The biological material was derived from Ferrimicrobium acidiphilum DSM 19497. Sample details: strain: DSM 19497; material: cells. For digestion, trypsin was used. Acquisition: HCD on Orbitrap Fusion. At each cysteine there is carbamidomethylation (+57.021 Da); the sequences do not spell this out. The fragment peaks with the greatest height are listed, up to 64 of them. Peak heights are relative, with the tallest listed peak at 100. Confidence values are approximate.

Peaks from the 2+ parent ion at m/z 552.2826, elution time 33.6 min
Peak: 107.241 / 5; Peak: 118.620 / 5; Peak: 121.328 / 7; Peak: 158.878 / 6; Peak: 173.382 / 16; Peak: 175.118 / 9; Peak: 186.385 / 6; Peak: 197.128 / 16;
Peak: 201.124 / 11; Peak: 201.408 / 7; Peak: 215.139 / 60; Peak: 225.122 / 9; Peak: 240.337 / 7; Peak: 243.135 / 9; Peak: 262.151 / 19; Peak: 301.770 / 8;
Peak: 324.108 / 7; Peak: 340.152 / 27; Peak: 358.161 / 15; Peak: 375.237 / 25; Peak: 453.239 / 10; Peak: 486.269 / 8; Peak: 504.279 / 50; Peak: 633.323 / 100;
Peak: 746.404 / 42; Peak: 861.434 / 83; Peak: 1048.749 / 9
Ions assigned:
175.118  y1 +R
262.151  y2 +S
375.237  y3 +L
504.279  y4 +E
633.323  y5 +E
746.404  y6 +L
861.434  y7 +D
243.135  b2 +EL
358.161  b3 +D
486.269  y4-H2O
225.122  b2-H2O
340.152  b3-H2O
453.239  b4-H2O
215.139  a2
201.124  internal-LS
Putative IDs:
#1 ELDLEELSR: 99%
Modified residues: none; Formula: C46H78N12O19; Calculated mass: 1102.5506 Da; Precursor error: +0.0 ppm; Source protein: Putative lipoate-protein ligase A (lplA, A0A0D8FUS8); Precursor neutral mass: 1102.551 Da; Order not fixed by the main ion series: E1-L2